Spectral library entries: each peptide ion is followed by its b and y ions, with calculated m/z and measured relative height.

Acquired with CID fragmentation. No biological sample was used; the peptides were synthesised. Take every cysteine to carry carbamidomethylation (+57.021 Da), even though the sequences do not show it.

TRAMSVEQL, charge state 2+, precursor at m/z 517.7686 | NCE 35
(258.16, 14) "b2"
(260.16, 16) "y2"
(274.14, 1) "b5++"
(323.67, 2) "b6++"
(329.19, 3) "b3"
(388.19, 22) "b7++"
(389.20, 22) "y3"
(452.22, 100) "b8++"
(460.23, 29) "b4"
(467.24, 1) "y8++"
(488.27, 5) "y4"
(547.27, 11) "b5"
(575.30, 12) "y5"
(646.33, 68) "b6"
(706.34, 2) "y6"
(775.38, 52) "b7"
(777.38, 8) "y7"
(903.44, 20) "b8"
(933.48, 1) "y8"

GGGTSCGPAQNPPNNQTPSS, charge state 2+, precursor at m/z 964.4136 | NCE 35
(273.12, 1) "b4"
(290.13, 7) "y3"
(360.15, 1) "b5"
(391.18, 5) "y4"
(519.24, 1) "y5"
(520.18, 2) "b6"
(577.20, 1) "b7"
(633.28, 2) "y6"
(674.26, 1) "b8"
(745.29, 2) "b9"
(747.33, 1) "y7"
(844.38, 3) "y8"
(873.35, 16) "b10"
(941.43, 100) "y9"
(987.39, 40) "b11"
(1055.48, 26) "y10"
(1084.45, 2) "b12"
(1181.50, 1) "b13"
(1183.53, 6) "y11"
(1254.57, 1) "y12"
(1295.54, 4) "b14"
(1351.62, 4) "y13"
(1408.65, 7) "y14"
(1409.59, 6) "b15"
(1537.64, 6) "b16"
(1568.68, 3) "y15"
(1638.69, 27) "b17"
(1655.71, 1) "y16"

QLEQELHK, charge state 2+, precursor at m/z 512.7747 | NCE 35
(147.11, 6) "y1"
(242.15, 18) "b2"
(263.65, 1) "y4++"
(284.17, 31) "y2"
(327.68, 1) "y5++"
(448.75, 9) "y7++"
(499.25, 1) "b4"
(526.30, 33) "y4"
(628.29, 7) "b5"
(654.36, 51) "y5"
(741.38, 10) "b6"
(783.40, 100) "y6"
(878.44, 39) "b7"
(896.48, 9) "y7"

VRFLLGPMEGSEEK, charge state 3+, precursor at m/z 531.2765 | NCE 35
(202.13, 1) "b3++"
(256.18, 2) "b2"
(276.16, 4) "y2"
(315.21, 5) "b5++"
(339.65, 3) "y6++"
(343.72, 5) "b6++"
(392.25, 23) "b7++"
(403.25, 1) "b3"
(405.17, 3) "y7++"
(405.20, 3) "y3"
(453.70, 100) "y8++"
(457.77, 33) "b8++"
(482.21, 57) "y9++"
(492.23, 7) "y4"
(516.33, 12) "b4"
(522.29, 44) "b9++"
(538.75, 4) "y10++"
(549.25, 62) "y5"
(594.32, 4) "b11++"
(595.29, 1) "y11++"
(629.41, 47) "b5"
(658.84, 6) "b12++"
(668.83, 2) "y12++"
(678.29, 37) "y6"
(686.43, 53) "b6"
(723.36, 12) "b13++"
(746.88, 1) "y13++"
(783.49, 1) "b7"
(809.33, 11) "y7"
(906.39, 7) "y8"
(914.53, 6) "b8"
(963.41, 7) "y9"
(1043.57, 1) "b9"
(1076.49, 1) "y10"
(1100.59, 1) "b10"

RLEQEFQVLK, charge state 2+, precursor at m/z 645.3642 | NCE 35
(260.20, 17) "y2"
(270.19, 3) "b2"
(328.67, 2) "b5++"
(359.27, 9) "y3"
(382.22, 1) "y6++"
(399.24, 13) "b3"
(402.21, 8) "b6++"
(466.24, 11) "b7++"
(487.32, 4) "y4"
(515.77, 21) "b8++"
(527.29, 8) "b4"
(567.31, 1) "y9++"
(572.31, 2) "b9++"
(634.39, 16) "y5"
(656.34, 41) "b5"
(763.43, 3) "y6"
(803.40, 19) "b6"
(891.49, 9) "y7"
(931.46, 66) "b7"
(1020.54, 2) "y8"
(1030.53, 100) "b8"
(1133.62, 4) "y9"
(1143.62, 62) "b9"

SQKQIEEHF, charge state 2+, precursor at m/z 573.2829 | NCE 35
(166.09, 1) "y1"
(216.10, 22) "b2"
(281.12, 1) "y4++"
(293.17, 1) "b5++"
(303.15, 23) "y2"
(344.19, 8) "b3"
(422.21, 1) "b7++"
(432.19, 30) "y3"
(465.74, 62) "y7++"
(472.25, 27) "b4"
(490.74, 100) "b8++"
(529.77, 4) "y8++"
(561.23, 32) "y4"
(585.34, 10) "b5"
(674.31, 39) "y5"
(714.38, 24) "b6"
(802.37, 41) "y6"
(843.42, 17) "b7"
(930.47, 47) "y7"
(980.48, 3) "b8"

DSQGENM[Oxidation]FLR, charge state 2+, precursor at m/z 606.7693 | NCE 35
(175.12, 12) "y1"
(203.07, 2) "b2"
(288.20, 15) "y2"
(331.12, 7) "b3"
(388.15, 11) "b4"
(413.20, 1) "y6++"
(435.27, 27) "y3"
(441.71, 2) "y7++"
(505.74, 81) "y8++"
(517.19, 19) "b5"
(549.26, 13) "y9++"
(582.31, 17) "y4"
(631.23, 4) "b6"
(696.35, 52) "y5"
(778.27, 9) "b7"
(825.39, 17) "y6"
(882.41, 100) "y7"
(925.34, 5) "b8"
(1010.47, 3) "y8"
(1038.42, 16) "b9"

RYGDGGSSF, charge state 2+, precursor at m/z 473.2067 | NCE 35
(166.09, 41) "y1"
(253.12, 37) "y2"
(275.12, 1) "b5++"
(303.64, 1) "b6++"
(320.17, 3) "b2"
(340.15, 4) "y3"
(347.15, 1) "b7++"
(377.19, 3) "b3"
(390.67, 8) "b8++"
(397.17, 1) "y4"
(492.22, 7) "b4"
(549.24, 3) "b5"
(569.22, 1) "y6"
(606.26, 14) "b6"
(626.24, 3) "y7"
(693.30, 50) "b7"
(780.33, 100) "b8"
(789.30, 1) "y8"

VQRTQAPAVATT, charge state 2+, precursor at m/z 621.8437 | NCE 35
(221.11, 5) "y2"
(228.13, 1) "b2"
(292.15, 5) "y3"
(384.24, 4) "b3"
(391.22, 2) "y4"
(391.22, 2) "b7++"
(426.74, 5) "b8++"
(462.26, 11) "y5"
(476.27, 23) "b9++"
(485.28, 2) "b4"
(559.31, 30) "y6"
(562.31, 100) "b11++"
(572.31, 1) "y11++"
(613.34, 40) "b5"
(630.35, 4) "y7"
(684.38, 43) "b6"
(758.40, 1) "y8"
(781.43, 1) "b7"
(852.47, 15) "b8"
(859.45, 3) "y9"
(951.54, 47) "b9"
(1015.55, 4) "y10"
(1022.57, 24) "b10"
(1123.62, 1) "b11"

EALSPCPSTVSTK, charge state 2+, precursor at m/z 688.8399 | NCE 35
(201.09, 2) "b2"
(248.16, 2) "y2"
(314.17, 5) "b3"
(335.19, 7) "y3"
(360.20, 1) "y7++"
(401.20, 13) "b4"
(434.26, 3) "y4"
(440.22, 2) "y8++"
(488.74, 62) "y9++"
(498.26, 1) "b5"
(532.26, 32) "y10++"
(535.31, 1) "y5"
(588.80, 10) "y11++"
(622.34, 2) "y6"
(624.32, 1) "y12++"
(658.29, 3) "b6"
(719.39, 26) "y7"
(755.34, 1) "b7"
(842.37, 1) "b8"
(879.42, 4) "y8"
(943.42, 1) "b9"
(976.48, 100) "y9"
(1042.49, 5) "b10"
(1063.51, 26) "y10"
(1129.52, 2) "b11"
(1176.59, 2) "y11"
(1230.57, 1) "b12"
(1247.63, 1) "y12"

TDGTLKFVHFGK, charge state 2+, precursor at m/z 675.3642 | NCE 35
(204.13, 3) "y2"
(217.08, 2) "b2"
(274.10, 2) "b3"
(308.67, 1) "b6++"
(351.20, 19) "y3"
(367.70, 1) "y6++"
(375.15, 3) "b4"
(382.20, 1) "b7++"
(431.74, 2) "b8++"
(431.75, 2) "y7++"
(488.24, 22) "b5"
(488.26, 22) "y4"
(488.29, 22) "y8++"
(500.27, 12) "b9++"
(538.82, 2) "y9++"
(567.33, 100) "y10++"
(573.80, 12) "b10++"
(587.33, 9) "y5"
(602.31, 16) "b11++"
(616.33, 4) "b6"
(624.84, 6) "y11++"
(734.40, 29) "y6"
(763.40, 7) "b7"
(862.47, 33) "b8"
(862.49, 33) "y7"
(975.58, 9) "y8"
(999.53, 25) "b9"
(1076.63, 1) "y9"
(1133.65, 2) "y10"
(1146.59, 12) "b10"
(1203.62, 3) "b11"
(1248.67, 1) "y11"